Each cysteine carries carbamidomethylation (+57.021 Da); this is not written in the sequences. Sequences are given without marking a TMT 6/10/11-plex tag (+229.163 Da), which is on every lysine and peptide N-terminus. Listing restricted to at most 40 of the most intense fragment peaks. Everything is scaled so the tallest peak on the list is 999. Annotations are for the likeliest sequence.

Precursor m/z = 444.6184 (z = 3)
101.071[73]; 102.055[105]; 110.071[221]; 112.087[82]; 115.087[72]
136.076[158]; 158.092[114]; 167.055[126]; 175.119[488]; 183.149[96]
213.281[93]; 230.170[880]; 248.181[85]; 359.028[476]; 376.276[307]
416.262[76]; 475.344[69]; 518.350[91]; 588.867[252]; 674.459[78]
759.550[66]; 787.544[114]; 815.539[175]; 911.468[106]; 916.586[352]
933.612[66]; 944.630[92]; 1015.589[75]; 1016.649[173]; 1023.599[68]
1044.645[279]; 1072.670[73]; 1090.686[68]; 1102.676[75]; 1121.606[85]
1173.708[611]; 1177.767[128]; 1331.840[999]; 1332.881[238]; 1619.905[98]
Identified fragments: y1 +R at 175.119; y3 +QI at 416.262; b2 +SK at 674.459; b3 +I at 787.544; b4 +E at 916.586; b5 +Q at 1044.645; y1-NH3 at 158.092; a3 at 759.550; a5 at 1016.649; prec at 1331.840; imm. Q at 101.071; imm. E at 102.055; imm. R-NH3 at 112.087; tag ion at 230.170
Possible sequences: {"SKIEQIR": "98%"}
Modified residues: only the fixed ones
Elemental formula: C53[13C]8H108N14[15N]2O16
Theoretical neutral mass: 1330.8338 Da
Precursor error: -0.3 ppm
Explained intensity: 49%
Precursor neutral mass: 1330.833 Da
Order taken from the database: S1-K2

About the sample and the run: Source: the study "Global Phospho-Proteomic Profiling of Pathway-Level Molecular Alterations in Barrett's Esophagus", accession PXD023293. The sample is from Homo sapiens. Recorded for this sample: material: esophageal biopsy; multiplexed: Barrett's esophagus, paired adjacent normal and non-Barrett's control biopsies. Proteins were cut into peptides with trypsin. The data come from Q Exactive HF-X. Charge deconvolution was applied to those fragments whose charge was readable.